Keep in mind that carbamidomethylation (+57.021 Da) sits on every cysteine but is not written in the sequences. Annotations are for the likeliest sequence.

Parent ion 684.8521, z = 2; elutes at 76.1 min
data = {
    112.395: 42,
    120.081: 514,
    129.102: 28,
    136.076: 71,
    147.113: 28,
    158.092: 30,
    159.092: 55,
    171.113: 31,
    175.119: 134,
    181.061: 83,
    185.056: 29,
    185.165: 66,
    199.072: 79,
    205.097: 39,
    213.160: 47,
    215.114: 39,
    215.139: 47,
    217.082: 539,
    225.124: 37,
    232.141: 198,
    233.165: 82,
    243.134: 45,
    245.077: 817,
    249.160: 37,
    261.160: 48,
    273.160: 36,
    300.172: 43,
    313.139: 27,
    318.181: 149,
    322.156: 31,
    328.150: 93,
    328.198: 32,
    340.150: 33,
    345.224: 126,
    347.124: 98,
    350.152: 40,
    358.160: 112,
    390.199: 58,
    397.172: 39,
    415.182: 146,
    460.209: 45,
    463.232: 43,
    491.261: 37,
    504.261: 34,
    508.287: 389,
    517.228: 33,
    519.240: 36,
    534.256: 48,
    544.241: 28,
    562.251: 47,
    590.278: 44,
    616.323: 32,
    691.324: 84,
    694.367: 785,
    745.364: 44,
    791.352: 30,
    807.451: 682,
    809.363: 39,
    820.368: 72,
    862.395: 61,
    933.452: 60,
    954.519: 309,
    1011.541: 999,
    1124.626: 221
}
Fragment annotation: 175.119 = y1 +R, 232.141 = y2 +G, 345.224 = y3 +I, 508.287 = y4 +Y, 694.367 = y5 +W, 807.451 = y6 +L, 954.519 = y7 +F, 1011.541 = y8 +G, 1124.626 = y9 +L, 245.077 = b2 +DE, 358.160 = b3 +L, 415.182 = b4 +G, 562.251 = b5 +F, 158.092 = y1-NH3, 215.114 = y2-NH3, 328.198 = y3-NH3, 491.261 = y4-NH3, 340.150 = b3-H2O, 397.172 = b4-H2O, 544.241 = b5-H2O, 217.082 = a2, 534.256 = a5, 171.113 = internal LG, 205.097 = internal GF, 215.139 = internal EL-CO, 225.124 = internal EL-H2O, 233.165 = internal FL-CO, 243.134 = internal EL, 261.160 = internal FL, 300.172 = internal LW, 318.181 = internal LGF, 322.156 = internal WY-CO, 350.152 = internal WY, 463.232 = internal LWY, 504.261 = internal GFLW, 120.081 = imm F, 136.076 = imm Y, 159.092 = imm W
ID: DELGFLWYIGR (99%)
Formula: C66H93N15O17; Monoisotopic mass: 1367.6874 Da; Error: +1.7 ppm; Backbone bonds with an ion: 9 of 10; Protein: AMP-binding protein (GQ588_09185, A0A857DHM1); Measured neutral mass: 1367.690 Da; Residues whose order the peaks leave open: D1-E2
Another precursor seems to contribute: EGYEQIAAIFLETAENEK, charge 3, m/z 685.67; its peaks: 147.113 = y1, 390.199 = y3, 519.240 = y4, 590.278 = y5, 691.324 = y6, 791.352 = b7, 820.368 = y7, 862.395 = b8, 933.452 = y8

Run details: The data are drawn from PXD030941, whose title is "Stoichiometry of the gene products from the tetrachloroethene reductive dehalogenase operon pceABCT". Organism(s): Dehalobacter restrictus. Enzymatic digestion was performed using trypsin. Instrument: Orbitrap Exploris 480, HCD.